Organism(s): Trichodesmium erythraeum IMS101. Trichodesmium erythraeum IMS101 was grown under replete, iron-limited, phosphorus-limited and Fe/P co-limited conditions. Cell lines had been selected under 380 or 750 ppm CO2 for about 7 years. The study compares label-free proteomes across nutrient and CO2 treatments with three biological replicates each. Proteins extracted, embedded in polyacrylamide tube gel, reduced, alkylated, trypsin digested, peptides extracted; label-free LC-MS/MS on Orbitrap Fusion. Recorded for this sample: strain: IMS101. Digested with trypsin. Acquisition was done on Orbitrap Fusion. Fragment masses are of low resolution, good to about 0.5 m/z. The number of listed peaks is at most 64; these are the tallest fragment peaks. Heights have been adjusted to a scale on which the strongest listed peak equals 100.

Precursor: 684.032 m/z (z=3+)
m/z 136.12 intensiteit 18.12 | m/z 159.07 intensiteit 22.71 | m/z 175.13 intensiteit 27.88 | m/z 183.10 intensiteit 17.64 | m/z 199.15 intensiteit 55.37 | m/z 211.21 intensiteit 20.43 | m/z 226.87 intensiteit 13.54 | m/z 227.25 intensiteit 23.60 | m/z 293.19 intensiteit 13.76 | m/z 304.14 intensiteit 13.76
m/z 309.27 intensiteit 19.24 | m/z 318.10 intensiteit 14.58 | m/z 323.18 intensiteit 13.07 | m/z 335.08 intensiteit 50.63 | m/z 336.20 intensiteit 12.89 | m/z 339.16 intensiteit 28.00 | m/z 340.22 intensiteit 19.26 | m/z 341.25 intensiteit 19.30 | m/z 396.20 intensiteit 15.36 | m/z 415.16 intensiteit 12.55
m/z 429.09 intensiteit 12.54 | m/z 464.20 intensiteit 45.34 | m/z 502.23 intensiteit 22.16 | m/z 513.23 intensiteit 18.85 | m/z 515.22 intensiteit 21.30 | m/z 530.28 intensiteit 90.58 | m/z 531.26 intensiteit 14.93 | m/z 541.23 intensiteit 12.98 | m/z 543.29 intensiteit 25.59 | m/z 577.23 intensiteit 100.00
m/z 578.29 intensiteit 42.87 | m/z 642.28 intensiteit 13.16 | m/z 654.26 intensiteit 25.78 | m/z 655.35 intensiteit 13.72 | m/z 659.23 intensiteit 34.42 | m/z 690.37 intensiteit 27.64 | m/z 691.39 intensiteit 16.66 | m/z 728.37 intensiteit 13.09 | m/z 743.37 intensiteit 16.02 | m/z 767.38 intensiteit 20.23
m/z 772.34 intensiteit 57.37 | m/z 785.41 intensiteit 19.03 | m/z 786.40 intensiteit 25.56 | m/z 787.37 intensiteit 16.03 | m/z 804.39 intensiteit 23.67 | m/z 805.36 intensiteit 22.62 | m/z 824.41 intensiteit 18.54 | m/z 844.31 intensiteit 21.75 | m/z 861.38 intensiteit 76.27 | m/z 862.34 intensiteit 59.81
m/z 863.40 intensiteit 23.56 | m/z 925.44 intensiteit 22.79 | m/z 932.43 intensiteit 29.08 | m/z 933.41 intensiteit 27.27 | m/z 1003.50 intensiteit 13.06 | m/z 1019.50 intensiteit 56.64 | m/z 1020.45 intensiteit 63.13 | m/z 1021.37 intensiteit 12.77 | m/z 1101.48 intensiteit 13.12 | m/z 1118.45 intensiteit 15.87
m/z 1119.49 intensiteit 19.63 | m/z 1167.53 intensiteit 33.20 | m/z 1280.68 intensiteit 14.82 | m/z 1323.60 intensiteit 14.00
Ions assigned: 175.13 = y1 | 335.08 = y2 | 464.20 = y3 | 577.23 = y4 | 690.37 = y5 | 804.39 = y6 | 861.38 = y7 | 932.43 = y8 | 1019.50 = y9 | 1118.45 = y10 | 227.25 = b2 | 728.37 = b6 | 785.41 = b7 | 318.10 = y2-17 | 786.40 = y6-18 | 1101.48 = y10-17 | 767.38 = b7-18 | 199.15 = a2 | 136.12 = imm Y | 578.29 = y4 isotope
Top hit: IIYPLQGFVSAGNLLEC[Carbamidomethyl]R, probability 99%
Modified residues: carbamidomethylation on C17; Elemental formula: C93H148N24O26S; Calculated mass: 2049.0717 Da; Share of listed intensity explained: 41%; Bond coverage: 13 of 17; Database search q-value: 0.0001; Organism: Trichodesmium erythraeum; Order not fixed by the main ion series: Y3-Q6